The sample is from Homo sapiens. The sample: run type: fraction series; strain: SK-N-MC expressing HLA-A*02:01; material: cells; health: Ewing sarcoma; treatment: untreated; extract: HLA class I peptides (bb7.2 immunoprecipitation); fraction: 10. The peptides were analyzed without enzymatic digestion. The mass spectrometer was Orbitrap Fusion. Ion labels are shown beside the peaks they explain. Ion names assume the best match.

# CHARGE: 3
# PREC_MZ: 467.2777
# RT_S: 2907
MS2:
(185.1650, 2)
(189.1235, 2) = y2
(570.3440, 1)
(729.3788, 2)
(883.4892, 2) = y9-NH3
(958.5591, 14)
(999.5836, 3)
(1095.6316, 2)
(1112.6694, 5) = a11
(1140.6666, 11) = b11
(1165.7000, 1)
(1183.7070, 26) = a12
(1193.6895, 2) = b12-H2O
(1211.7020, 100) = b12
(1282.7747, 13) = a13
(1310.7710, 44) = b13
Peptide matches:
1. SLIVSQDVVKAAVA, uncertain
Measured neutral mass: 1398.811 Da